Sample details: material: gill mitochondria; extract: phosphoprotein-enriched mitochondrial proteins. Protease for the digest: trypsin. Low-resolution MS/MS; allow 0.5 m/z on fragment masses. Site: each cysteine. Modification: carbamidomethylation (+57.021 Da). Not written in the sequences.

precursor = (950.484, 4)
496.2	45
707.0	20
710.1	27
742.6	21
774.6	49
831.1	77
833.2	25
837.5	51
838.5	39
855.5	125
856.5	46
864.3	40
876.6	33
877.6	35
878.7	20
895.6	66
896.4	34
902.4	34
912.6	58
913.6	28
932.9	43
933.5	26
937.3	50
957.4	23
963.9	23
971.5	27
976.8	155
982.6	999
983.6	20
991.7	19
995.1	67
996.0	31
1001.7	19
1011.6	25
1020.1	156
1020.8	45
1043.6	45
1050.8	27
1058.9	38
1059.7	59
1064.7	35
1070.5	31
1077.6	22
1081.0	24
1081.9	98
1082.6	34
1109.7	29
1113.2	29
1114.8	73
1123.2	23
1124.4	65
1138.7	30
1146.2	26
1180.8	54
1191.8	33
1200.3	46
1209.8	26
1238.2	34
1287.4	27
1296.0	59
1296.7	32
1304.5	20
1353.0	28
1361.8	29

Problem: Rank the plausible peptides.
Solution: LASDAVNALGPSLDDNEQAQELEDILSNPHIGALLR
Confidence in the match: very high

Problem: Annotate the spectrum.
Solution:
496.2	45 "?"
707.0	20 "?"
710.1	27 "?"
742.6	21 "?"
774.6	49 "?"
831.1	77 "?"
833.2	25 "?"
837.5	51 "?"
838.5	39 "?"
855.5	125 "b9"
856.5	46 "b9+i"
864.3	40 "?"
876.6	33 "y8"
877.6	35 "?"
878.7	20 "?"
895.6	66 "?"
896.4	34 "?"
902.4	34 "?"
912.6	58 "b10"
913.6	28 "b10+i"
932.9	43 "?"
933.5	26 "?"
937.3	50 "?"
957.4	23 "?"
963.9	23 "?"
971.5	27 "?"
976.8	155 "?"
982.6	999 "y27(3+)"
983.6	20 "?"
991.7	19 "?"
995.1	67 "y18(2+)"
996.0	31 "?"
1001.7	19 "?"
1011.6	25 "?"
1020.1	156 "y28(3+)"
1020.8	45 "?"
1043.6	45 "?"
1050.8	27 "?"
1058.9	38 "?"
1059.7	59 "?"
1064.7	35 "?"
1070.5	31 "?"
1077.6	22 "y10"
1081.0	24 "?"
1081.9	98 "y30(3+)"
1082.6	34 "?"
1109.7	29 "?"
1113.2	29 "?"
1114.8	73 "?"
1123.2	23 "?"
1124.4	65 "?"
1138.7	30 "?"
1146.2	26 "?"
1180.8	54 "y21(2+)"
1191.8	33 "?"
1200.3	46 "?"
1209.8	26 "b13"
1238.2	34 "y22(2+)"
1287.4	27 "?"
1296.0	59 "?"
1296.7	32 "?"
1304.5	20 "?"
1353.0	28 "?"
1361.8	29 "?"

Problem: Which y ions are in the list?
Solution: y8, y10, y18, y21, y22, y27, y28 and y30.

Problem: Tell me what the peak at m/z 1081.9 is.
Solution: What appears at m/z 1081.9 is y30(3+), namely the last 30 residues (NALGPSLDDNEQAQELEDILSNPHIGALLR), charge 3+.

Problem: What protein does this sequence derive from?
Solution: MAGUK p55 subfamily member 2 (CGI_10022462, K1R4J0), residues 336 to 371; the same sequence is also encoded elsewhere (other genes: 1).

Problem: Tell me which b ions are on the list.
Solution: b9, b10 and b13.